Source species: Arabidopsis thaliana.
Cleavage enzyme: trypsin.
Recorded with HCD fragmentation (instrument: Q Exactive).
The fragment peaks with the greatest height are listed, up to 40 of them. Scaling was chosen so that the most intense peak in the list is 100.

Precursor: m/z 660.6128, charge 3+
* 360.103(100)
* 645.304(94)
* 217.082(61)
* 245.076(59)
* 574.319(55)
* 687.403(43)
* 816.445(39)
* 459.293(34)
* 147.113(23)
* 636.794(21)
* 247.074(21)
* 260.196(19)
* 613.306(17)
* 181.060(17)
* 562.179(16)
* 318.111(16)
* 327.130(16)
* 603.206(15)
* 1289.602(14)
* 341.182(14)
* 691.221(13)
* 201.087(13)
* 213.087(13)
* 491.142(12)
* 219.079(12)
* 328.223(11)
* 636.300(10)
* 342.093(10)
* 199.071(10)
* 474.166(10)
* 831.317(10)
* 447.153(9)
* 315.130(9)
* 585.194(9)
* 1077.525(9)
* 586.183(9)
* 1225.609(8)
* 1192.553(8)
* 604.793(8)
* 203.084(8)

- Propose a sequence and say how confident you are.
  DEDMAEPDNM[Oxidation]EIDAQIK [99%]

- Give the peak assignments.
  147.113 = y1, 201.087 = int(AE), 203.084 = int(MA), 213.087 = int(PD), 217.082 = a2, 219.079 = int(DM-CO), 245.076 = b2, 247.074 = int(DM), 260.196 = y2, 315.130 = int(DAQ), 318.111 = int(DMA), 327.130 = int(PDN), 342.093 = b3-H2O, 360.103 = b3, 447.153 = int(EDMA), 459.293 = y4, 474.166 = int(PDNM[Oxidation]), 491.142 = b4, 562.179 = b5, 574.319 = y5, 603.206 = int(PDNM[Oxidation]E), 613.306 = y11-CH4SO++, 636.300 = y11-H2O++, 636.794 = y11-NH3++, 645.304 = y11++, 687.403 = y6, 691.221 = b6, 816.445 = y7, 1077.525 = y9, 1192.553 = y10, 1225.609 = y11-CH4SO, 1289.602 = y11

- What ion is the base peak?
  m/z: 360.103 | Ion: b3 | Description: the first 3 residues (DED), charge 1+

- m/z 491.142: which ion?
  At m/z 491.142 the ion is b4, which denotes the first 4 residues (DEDM), charge 1+.